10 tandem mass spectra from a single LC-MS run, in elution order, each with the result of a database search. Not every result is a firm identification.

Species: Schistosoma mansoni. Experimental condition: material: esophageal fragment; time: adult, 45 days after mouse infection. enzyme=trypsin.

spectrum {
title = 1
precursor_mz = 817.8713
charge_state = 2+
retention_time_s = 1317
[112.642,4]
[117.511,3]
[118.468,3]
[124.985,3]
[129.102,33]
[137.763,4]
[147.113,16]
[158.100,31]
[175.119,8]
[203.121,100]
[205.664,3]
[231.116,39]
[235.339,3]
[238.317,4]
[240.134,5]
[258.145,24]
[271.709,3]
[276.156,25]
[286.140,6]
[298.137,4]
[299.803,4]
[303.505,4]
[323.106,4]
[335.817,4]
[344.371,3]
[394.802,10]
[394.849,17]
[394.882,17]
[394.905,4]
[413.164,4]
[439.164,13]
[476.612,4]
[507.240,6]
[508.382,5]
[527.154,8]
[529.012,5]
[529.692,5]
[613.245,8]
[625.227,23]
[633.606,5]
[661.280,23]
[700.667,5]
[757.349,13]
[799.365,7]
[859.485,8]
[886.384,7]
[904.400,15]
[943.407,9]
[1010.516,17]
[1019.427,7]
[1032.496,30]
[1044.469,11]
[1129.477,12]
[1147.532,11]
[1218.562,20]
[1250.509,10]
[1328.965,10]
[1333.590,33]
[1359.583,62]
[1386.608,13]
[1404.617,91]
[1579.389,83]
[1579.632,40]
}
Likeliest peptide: MVADADKYKAEDEK + a sodium ion in place of a proton (+21.982 Da) (site open) (prob. 90%)
Precursor neutral mass: 1633.728 Da
Peaks accounted for:
| m/z | ion |
|---|---|
| 129.102 | y1-18 |
| 147.113 | y1 |
| 203.121 | a2 |
| 231.116 | b2 |
| 258.145 | y2-18 |
| 276.156 | y2 |
| 286.140 | internal VAD |
| 413.164 | y3 |
| 613.245 | y5 |
| 886.384 | y7-18 |
| 904.400 | y7 |
| 1032.496 | y8 |
| 1147.532 | y9 |
| 1218.562 | y10 |
| 1333.590 | y11 |
| 1359.583 | b12 |
| 1386.608 | y12-18 |
| 1404.617 | y12 |

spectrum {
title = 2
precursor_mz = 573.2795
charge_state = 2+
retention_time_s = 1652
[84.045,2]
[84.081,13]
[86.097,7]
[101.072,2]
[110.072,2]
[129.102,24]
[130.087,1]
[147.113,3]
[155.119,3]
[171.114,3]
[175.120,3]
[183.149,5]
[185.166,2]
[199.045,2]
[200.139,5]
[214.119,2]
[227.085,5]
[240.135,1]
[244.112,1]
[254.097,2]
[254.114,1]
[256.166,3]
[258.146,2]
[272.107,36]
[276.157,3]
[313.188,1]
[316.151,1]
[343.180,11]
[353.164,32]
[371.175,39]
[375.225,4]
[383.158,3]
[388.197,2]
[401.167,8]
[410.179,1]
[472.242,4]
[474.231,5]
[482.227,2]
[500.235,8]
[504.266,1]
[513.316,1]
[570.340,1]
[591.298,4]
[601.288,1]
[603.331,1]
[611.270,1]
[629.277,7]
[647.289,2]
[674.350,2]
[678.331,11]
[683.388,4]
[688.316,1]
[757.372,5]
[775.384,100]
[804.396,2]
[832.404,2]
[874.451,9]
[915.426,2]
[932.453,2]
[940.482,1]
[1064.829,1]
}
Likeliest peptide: C[Pyro-carbamidomethyl]KVPSSEVEK (prob. 75%)
Precursor neutral mass: 1144.544 Da
Peaks accounted for:
| m/z | ion |
|---|---|
| 84.045 | immonium E-18 |
| 84.081 | immonium K-17 |
| 129.102 | y1-18 |
| 130.087 | y1-17 |
| 147.113 | y1 |
| 244.112 | a2 |
| 254.097 | b2-18 |
| 258.146 | y2-18 |
| 272.107 | b2 |
| 276.157 | y2 |
| 316.151 | internal SEV |
| 343.180 | a3 |
| 353.164 | b3-18 |
| 371.175 | b3 |
| 375.225 | y3 |
| 388.197 | y7(2+) |
| 401.167 | internal PSSE |
| 500.235 | internal PSSEV |
| 504.266 | y4 |
| 591.298 | y5 |
| 629.277 | internal PSSEVE |
| 678.331 | y6 |
| 757.372 | y7-18 |
| 775.384 | y7 |
| 874.451 | y8 |

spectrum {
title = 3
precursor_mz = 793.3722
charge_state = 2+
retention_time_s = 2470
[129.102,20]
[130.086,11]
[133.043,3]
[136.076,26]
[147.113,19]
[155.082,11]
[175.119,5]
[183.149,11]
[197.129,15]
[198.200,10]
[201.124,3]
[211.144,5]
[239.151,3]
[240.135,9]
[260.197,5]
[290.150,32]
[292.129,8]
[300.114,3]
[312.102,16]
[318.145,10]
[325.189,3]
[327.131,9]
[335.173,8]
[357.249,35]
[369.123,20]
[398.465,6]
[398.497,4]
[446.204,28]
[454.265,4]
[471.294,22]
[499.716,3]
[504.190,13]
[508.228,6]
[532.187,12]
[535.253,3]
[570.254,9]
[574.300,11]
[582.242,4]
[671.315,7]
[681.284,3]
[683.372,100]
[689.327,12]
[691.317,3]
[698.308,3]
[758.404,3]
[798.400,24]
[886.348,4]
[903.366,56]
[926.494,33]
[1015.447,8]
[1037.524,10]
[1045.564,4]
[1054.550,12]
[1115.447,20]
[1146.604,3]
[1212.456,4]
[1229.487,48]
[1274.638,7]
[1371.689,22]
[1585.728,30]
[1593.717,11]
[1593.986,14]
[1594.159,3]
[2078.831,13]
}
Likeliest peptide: C[Pyro-carbamidomethyl]APGYQKDPDNPLK (prob. 75%)
Precursor neutral mass: 1584.730 Da
Peaks accounted for:
| m/z | ion |
|---|---|
| 129.102 | y1-18 |
| 130.086 | y1-17 |
| 136.076 | immonium Y |
| 147.113 | y1 |
| 155.082 | internal PG |
| 183.149 | internal PL-28 |
| 211.144 | internal PL |
| 260.197 | y2 |
| 292.129 | internal YQ |
| 312.102 | b3 |
| 318.145 | internal PGY |
| 325.189 | internal NPL |
| 327.131 | internal PDN |
| 357.249 | y3 |
| 369.123 | b4 |
| 446.204 | internal PGYQ |
| 454.265 | y4-17 |
| 471.294 | y4 |
| 504.190 | a5 |
| 532.187 | b5 |
| 535.253 | internal YQKD |
| 574.300 | internal PGYQK |
| 683.372 | y6 |
| 689.327 | internal PGYQKD |
| 798.400 | y7 |
| 886.348 | b8-17 |
| 903.366 | b8 |
| 926.494 | y8 |
| 1037.524 | y9-17 |
| 1054.550 | y9 |
| 1115.447 | b10 |
| 1212.456 | b11-17 |
| 1229.487 | b11 |
| 1274.638 | y11 |
| 1371.689 | y12 |
| 1585.728 | prec |

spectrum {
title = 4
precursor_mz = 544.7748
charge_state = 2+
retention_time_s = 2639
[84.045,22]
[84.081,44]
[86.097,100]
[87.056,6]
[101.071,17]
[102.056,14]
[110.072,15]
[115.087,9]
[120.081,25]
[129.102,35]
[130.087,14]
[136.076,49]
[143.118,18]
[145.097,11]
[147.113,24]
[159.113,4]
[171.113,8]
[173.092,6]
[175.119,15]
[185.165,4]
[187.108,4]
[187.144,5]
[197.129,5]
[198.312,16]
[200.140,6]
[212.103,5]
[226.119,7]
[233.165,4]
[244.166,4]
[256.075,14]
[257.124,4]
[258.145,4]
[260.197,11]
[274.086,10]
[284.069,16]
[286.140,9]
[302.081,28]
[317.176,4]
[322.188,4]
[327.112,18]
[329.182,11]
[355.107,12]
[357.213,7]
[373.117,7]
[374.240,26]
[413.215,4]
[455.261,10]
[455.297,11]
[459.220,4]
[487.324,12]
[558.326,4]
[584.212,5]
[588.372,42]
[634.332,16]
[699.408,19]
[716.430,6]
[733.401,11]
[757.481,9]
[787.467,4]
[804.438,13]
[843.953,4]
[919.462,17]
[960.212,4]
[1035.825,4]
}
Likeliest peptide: C[Pyro-carbamidomethyl]GTAQTINLK (prob. 70%)
Precursor neutral mass: 1087.535 Da
Peaks accounted for:
| m/z | ion |
|---|---|
| 84.045 | immonium Q-17 |
| 84.081 | immonium K-17 |
| 86.097 | immonium L/I |
| 87.056 | immonium N |
| 101.071 | immonium Q |
| 129.102 | y1-18 |
| 130.087 | y1-17 |
| 147.113 | y1 |
| 260.197 | y2 |
| 274.086 | a3 |
| 284.069 | b3-18 |
| 302.081 | b3 |
| 329.182 | internal TIN |
| 355.107 | b4-18 |
| 357.213 | y3-17 |
| 373.117 | b4 |
| 374.240 | y3 |
| 487.324 | y4 |
| 584.212 | b6-18 |
| 588.372 | y5 |
| 699.408 | y6-17 |
| 716.430 | y6 |
| 787.467 | y7 |

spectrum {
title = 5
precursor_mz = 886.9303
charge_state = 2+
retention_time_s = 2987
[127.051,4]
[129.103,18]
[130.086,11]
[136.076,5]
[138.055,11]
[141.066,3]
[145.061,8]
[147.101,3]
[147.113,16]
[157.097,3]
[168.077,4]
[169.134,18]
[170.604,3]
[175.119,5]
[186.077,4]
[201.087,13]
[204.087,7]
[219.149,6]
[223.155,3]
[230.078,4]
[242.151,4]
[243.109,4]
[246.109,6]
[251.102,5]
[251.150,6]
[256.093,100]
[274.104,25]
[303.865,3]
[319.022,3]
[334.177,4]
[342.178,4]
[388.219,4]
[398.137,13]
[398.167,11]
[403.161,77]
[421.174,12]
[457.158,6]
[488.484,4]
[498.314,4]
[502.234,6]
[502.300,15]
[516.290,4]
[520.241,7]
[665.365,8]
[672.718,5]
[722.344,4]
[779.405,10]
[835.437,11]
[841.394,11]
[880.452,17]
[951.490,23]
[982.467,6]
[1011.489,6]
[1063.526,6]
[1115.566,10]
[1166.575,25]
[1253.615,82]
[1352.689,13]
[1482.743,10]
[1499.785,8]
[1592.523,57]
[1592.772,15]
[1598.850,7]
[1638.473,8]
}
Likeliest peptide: [Carbamidomethyl]-DTFVSSQATNYGNALK (prob. 65%)
Precursor neutral mass: 1771.846 Da
Peaks accounted for:
| m/z | ion |
|---|---|
| 129.103 | y1-18 |
| 130.086 | y1-17 |
| 136.076 | immonium Y |
| 145.061 | a1 |
| 147.113 | y1 |
| 243.109 | internal GNA |
| 246.109 | a2 |
| 256.093 | b2-18 |
| 274.104 | b2 |
| 334.177 | internal FVS |
| 403.161 | b3-18 |
| 421.174 | b3 |
| 502.234 | b4-18 |
| 502.300 | y5 |
| 520.241 | b4 |
| 665.365 | y6 |
| 779.405 | y7 |
| 880.452 | y8 |
| 951.490 | y9 |
| 1166.575 | y11 |
| 1253.615 | y12 |
| 1352.689 | y13 |

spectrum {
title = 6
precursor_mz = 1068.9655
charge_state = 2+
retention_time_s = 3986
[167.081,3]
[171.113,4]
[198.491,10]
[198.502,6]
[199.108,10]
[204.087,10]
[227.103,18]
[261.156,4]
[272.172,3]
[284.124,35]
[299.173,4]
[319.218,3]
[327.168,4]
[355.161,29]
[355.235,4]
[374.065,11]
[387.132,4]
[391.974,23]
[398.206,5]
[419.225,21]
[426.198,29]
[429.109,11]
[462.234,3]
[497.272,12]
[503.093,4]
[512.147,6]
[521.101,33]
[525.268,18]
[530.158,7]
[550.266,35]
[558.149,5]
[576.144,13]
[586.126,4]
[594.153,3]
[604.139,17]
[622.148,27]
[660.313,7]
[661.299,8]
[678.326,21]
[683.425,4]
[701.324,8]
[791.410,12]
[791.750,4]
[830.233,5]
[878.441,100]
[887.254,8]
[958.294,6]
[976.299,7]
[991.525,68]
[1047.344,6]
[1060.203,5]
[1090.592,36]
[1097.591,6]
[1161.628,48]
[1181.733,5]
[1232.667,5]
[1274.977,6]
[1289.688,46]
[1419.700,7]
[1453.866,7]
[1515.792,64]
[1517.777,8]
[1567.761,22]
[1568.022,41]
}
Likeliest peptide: C[Pyro-carbamidomethyl]DDM[Oxidation]TPEGAAVISLQMGTNK (prob. 70%)
Precursor neutral mass: 2135.916 Da
Peaks accounted for:
| m/z | ion |
|---|---|
| 171.113 | internal AV |
| 199.108 | internal TP |
| 227.103 | internal PE |
| 261.156 | y2 |
| 284.124 | internal PEG |
| 299.173 | internal GAAV |
| 355.161 | internal PEGA |
| 355.235 | internal AAVI |
| 374.065 | b3 |
| 419.225 | y4 |
| 426.198 | internal PEGAA |
| 503.093 | b4-18 |
| 521.101 | b4 |
| 525.268 | internal PEGAAV |
| 550.266 | y5 |
| 558.149 | b5-64 |
| 594.153 | a5 |
| 604.139 | b5-18 |
| 622.148 | b5 |
| 660.313 | y6-18 |
| 661.299 | y6-17 |
| 678.326 | y6 |
| 791.410 | y7 |
| 830.233 | b7-18 |
| 878.441 | y8 |
| 887.254 | b8-18 |
| 958.294 | b9-18 |
| 976.299 | b9 |
| 991.525 | y9 |
| 1047.344 | b10 |
| 1090.592 | y10 |
| 1161.628 | y11 |
| 1232.667 | y12 |
| 1289.688 | y13 |
| 1515.792 | y15 |

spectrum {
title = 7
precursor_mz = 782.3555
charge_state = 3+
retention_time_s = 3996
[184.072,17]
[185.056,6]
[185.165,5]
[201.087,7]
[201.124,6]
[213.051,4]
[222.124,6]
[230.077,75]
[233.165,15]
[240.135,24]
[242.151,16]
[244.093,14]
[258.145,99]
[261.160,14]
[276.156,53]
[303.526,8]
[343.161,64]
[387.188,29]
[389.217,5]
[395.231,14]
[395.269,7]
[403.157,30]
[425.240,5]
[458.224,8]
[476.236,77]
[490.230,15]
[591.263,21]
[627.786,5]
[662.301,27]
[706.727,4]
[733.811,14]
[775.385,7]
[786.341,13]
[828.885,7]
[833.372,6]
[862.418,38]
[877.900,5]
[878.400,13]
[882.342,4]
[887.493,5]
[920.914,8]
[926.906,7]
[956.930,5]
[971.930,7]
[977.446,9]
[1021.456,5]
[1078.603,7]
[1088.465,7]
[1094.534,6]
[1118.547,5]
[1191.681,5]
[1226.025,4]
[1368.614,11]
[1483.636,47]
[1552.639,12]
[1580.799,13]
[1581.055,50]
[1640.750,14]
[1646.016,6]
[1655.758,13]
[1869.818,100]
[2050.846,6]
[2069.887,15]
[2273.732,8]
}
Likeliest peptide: NDLFLQLQTEQDSLADAEEK with a calcium ion in place of two protons (+37.947 Da); the site is not settled (prob. 90%)
Precursor neutral mass: 2344.045 Da
Peaks accounted for:
| m/z | ion |
|---|---|
| 201.087 | internal AE |
| 201.124 | internal SL |
| 213.051 | b2-17 |
| 230.077 | b2 |
| 233.165 | internal LF-28 |
| 242.151 | internal LQ |
| 244.093 | internal QD |
| 258.145 | y2-18 |
| 261.160 | internal LF |
| 276.156 | y2 |
| 343.161 | b3 |
| 387.188 | y3-18 |
| 389.217 | internal FLQ |
| 458.224 | y4-18 |
| 476.236 | y4 |
| 490.230 | b4 |
| 591.263 | y5 |
| 662.301 | y6 |
| 775.385 | y7 |
| 862.418 | y8 |
| 977.446 | y9 |
| 1368.614 | b11 |
| 1483.636 | b12 |
| 1869.818 | b16 |
| 2069.887 | b18 |

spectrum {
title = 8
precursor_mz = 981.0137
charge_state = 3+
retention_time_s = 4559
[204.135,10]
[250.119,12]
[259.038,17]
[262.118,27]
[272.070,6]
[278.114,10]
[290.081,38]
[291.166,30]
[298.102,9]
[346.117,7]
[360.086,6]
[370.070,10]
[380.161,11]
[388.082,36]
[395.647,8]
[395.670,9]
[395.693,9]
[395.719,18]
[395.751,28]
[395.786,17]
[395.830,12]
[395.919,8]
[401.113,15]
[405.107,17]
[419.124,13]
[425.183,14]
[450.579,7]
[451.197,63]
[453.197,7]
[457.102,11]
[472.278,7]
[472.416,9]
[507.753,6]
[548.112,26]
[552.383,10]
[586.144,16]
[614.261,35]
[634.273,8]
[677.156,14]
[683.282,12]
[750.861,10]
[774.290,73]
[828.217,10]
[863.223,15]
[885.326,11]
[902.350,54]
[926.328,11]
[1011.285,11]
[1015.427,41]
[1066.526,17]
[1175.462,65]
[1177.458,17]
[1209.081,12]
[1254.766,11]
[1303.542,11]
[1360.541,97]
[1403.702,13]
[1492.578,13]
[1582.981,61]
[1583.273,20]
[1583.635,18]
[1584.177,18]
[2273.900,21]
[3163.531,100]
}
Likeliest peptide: C[Pyro-carbamidomethyl]DEC[Carbamidomethyl]EEGYFNYMGQC[Carbamidomethyl]LQC[Carbamidomethyl]YC[Carbamidomethyl]SGK (prob. 75%)
Precursor neutral mass: 2940.019 Da
Peaks accounted for:
| m/z | ion |
|---|---|
| 204.135 | y2 |
| 250.119 | internal NY-28 |
| 259.038 | b2 |
| 262.118 | internal FN |
| 272.070 | internal EC[Carbamidomethyl]-18 |
| 278.114 | internal NY |
| 290.081 | internal EC[Carbamidomethyl] |
| 291.166 | y3 |
| 346.117 | internal GQC[Carbamidomethyl] |
| 360.086 | a3 |
| 370.070 | b3-18 |
| 388.082 | b3 |
| 401.113 | internal EC[Carbamidomethyl]E-18 |
| 405.107 | internal DEC[Carbamidomethyl] |
| 419.124 | internal EC[Carbamidomethyl]E |
| 425.183 | internal YFN |
| 451.197 | y4 |
| 548.112 | b4 |
| 614.261 | y5 |
| 677.156 | b5 |
| 774.290 | y6 |
| 863.223 | b7 |
| 885.326 | y7-17 |
| 902.350 | y7 |
| 1015.427 | y8 |
| 1175.462 | y9 |
| 1360.541 | y11 |

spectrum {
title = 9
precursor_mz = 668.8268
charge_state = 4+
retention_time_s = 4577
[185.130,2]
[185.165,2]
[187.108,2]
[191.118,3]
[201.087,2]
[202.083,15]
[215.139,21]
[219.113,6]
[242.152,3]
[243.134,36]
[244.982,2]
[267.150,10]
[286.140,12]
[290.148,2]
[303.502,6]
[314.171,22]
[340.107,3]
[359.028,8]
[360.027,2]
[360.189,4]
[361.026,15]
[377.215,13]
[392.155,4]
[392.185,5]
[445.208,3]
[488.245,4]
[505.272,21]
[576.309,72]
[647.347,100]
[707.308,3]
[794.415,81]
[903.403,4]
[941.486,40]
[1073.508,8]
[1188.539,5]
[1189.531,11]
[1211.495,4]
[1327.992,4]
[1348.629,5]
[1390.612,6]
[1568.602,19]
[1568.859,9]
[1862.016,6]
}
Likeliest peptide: LEAMDN[Deamidated]GKTVESALGDVFFAAQTTR (prob. 90%)
Precursor mass error: -0.7 ppm | Intensity explained: 76% | Precursor neutral mass: 2671.278 Da
Peaks accounted for:
| m/z | ion |
|---|---|
| 185.130 | internal AL |
| 191.118 | internal FA-28 |
| 201.087 | internal EA |
| 215.139 | a2 |
| 219.113 | internal FA |
| 242.152 | internal ALG |
| 243.134 | b2 |
| 286.140 | internal LGD |
| 290.148 | internal FAA |
| 314.171 | b3 |
| 360.189 | y3-17 |
| 377.215 | y3 |
| 445.208 | b4 |
| 488.245 | y4-17 |
| 505.272 | y4 |
| 576.309 | y5 |
| 647.347 | y6 |
| 794.415 | y7 |
| 941.486 | y8 |
| 1189.531 | b11 |

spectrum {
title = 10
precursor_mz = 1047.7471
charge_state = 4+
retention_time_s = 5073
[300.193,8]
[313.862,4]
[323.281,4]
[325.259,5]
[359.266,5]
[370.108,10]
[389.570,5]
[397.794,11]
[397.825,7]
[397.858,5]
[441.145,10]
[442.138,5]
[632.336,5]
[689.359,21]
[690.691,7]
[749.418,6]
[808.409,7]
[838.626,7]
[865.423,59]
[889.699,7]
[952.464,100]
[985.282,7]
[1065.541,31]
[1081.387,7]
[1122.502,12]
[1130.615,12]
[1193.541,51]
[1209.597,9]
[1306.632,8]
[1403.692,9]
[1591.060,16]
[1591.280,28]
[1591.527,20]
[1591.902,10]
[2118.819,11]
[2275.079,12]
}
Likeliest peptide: FLEKFPPATVPVFEADDGTC[Carbamidomethyl]LFDVN[Deamidated]AIAC[Carbamidomethyl]C[Carbamidomethyl]LGTDQLR (prob. 45%) or FLEKFPPATVPVFEADDGTC[Carbamidomethyl]LFDVNAIAC[Carbamidomethyl]C[Carbamidomethyl]LGTDQLR with an M+1 precursor (prob. 10%)
The 1 Da shift has two readings: isotope or deamidation.
Precursor neutral mass: 4186.959 Da
Peaks accounted for, assuming the first:
| m/z | ion |
|---|---|
| 632.336 | y5 |
| 689.359 | y6 |
| 952.464 | b17(2+) |
| 1122.502 | y9 |
| 1130.615 | b10 |
| 1193.541 | y10 |
| 1306.632 | y11 |